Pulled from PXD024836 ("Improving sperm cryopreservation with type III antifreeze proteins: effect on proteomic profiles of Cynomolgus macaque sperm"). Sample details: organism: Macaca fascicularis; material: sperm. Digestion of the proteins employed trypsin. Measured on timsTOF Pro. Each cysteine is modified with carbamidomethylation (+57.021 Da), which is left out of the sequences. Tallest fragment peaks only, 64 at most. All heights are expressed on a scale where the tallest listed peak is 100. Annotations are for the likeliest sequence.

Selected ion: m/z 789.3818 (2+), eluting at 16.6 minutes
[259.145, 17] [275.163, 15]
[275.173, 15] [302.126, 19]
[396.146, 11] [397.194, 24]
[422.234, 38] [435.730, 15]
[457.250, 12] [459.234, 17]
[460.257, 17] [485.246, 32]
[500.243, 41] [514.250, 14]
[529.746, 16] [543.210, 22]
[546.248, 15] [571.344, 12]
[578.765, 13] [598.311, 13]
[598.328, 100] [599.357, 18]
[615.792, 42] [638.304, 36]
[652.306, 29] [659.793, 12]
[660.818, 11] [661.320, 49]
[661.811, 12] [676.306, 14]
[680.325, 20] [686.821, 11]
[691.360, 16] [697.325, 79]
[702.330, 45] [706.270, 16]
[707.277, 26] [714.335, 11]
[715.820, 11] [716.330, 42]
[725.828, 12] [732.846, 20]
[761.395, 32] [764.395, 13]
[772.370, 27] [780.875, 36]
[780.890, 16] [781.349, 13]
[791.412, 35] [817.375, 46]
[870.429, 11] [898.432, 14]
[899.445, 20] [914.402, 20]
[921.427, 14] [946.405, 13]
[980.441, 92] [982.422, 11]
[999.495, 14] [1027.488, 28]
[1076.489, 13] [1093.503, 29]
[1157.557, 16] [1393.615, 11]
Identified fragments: y2 +QK at 275.173 | y3 +F at 422.234 | y5 +EE at 680.325 | y6 +H at 817.375 | y7 +Y at 980.441 | y8 +I at 1093.503 | y9(2+) +H at 615.792 | y10 +Y at 1393.615 | y10(2+) at 697.325 | y11(2+) +A at 732.846 | b4 at 485.246 | b5 +I at 598.328 | b6 +Y at 761.395 | b7 +H at 898.432 | b8 +E at 1027.488 | b8(2+) at 514.250 | b9(2+) +E at 578.765 | b10(2+) +F at 652.306 | b11(2+) +Q at 716.330 | y8-NH3 at 1076.489 | a4 at 457.250 | a8 at 999.495 | p-NH3(2+) at 780.875 | int(HEE) at 396.146
Peptide call: LAYHIYHEEFQK
Estimated confidence: 99%
Alternative assignments: -
Monoisotopic mass: 1576.7674 Da | Precursor error: -11.6 ppm | Bond coverage: 11 of 11 | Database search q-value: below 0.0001 | Measured neutral mass: 1576.749 Da